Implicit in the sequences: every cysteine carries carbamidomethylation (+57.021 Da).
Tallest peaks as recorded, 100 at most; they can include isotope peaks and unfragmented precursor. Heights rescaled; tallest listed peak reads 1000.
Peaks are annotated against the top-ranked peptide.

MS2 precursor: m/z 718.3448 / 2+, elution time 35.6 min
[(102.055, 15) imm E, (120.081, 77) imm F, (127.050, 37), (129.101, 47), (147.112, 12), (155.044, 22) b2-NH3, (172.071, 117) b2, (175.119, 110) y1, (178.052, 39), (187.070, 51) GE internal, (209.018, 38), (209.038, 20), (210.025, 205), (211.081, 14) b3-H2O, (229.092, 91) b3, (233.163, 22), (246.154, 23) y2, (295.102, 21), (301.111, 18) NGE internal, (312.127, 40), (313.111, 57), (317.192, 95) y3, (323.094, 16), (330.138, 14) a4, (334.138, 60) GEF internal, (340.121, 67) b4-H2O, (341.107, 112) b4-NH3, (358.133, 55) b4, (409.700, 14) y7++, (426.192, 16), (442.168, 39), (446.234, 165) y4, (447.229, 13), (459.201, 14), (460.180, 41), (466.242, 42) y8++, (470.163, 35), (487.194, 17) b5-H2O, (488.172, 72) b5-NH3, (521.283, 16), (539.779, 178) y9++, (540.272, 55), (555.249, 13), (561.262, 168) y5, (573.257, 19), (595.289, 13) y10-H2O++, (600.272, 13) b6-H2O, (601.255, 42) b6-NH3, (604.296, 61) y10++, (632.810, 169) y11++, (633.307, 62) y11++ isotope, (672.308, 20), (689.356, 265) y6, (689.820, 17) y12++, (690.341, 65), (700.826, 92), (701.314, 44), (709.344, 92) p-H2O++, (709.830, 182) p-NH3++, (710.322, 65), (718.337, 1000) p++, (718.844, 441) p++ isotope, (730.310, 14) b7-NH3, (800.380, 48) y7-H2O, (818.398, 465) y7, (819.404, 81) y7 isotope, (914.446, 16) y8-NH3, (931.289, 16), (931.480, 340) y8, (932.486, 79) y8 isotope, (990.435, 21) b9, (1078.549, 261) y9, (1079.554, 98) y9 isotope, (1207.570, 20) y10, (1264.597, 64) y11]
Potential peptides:
* GNGEFLEKDEAAR (prob. 0.99)
Elemental formula: C60H94N18O23
Share of listed intensity explained: 83%
Source protein: Carbon monoxide dehydrogenase subunit G (RAM_09505, A0A9R0U780)
Order taken from the database: none

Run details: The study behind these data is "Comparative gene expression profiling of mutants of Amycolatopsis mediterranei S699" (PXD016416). Source species: Amycolatopsis mediterranei S699. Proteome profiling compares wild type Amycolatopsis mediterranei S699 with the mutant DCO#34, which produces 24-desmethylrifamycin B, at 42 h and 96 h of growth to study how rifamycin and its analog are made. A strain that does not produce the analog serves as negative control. Conditions of this sample: material: cells. The digest was prepared with trypsin. Instrument | Q Exactive.